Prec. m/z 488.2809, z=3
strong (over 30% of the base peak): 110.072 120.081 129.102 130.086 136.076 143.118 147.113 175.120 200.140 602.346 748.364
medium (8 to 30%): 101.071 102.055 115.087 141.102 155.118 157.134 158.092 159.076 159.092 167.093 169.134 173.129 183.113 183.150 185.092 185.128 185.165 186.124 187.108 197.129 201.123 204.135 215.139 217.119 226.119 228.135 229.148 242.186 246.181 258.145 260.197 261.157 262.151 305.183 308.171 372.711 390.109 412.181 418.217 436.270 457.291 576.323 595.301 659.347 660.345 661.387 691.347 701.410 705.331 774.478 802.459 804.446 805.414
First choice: KIH(+57.02)PQTVIAGWR
Conf.: 0.85
PTMs: carbamidomethylation on H3 | Elemental formula: C67H107N21O16 | Mass error: +0.3 ppm | Backbone bonds with an ion: 7 of 11 | Taxon: Equus caballus | Neutral mass: 1461.821 Da
Peak identities: 101.071 = immonium Q; 110.072 = immonium H; 158.092 = y1-NH3; 159.092 = immonium W; 175.120 = y1; 242.186 = b2; 372.711 = b6-H2O^2; 418.217 = y3; 436.270 = b3; 602.346 = y5; 659.347 = y11-NH3^2; 661.387 = b5; 701.410 = y6; 802.459 = y7

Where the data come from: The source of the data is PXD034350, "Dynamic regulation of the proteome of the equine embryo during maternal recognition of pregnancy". Species sampled: Equus caballus. Recorded for this sample: material: embryo (conceptus). Protease for the digest: trypsin. Acquired on Q Exactive HF with HCD.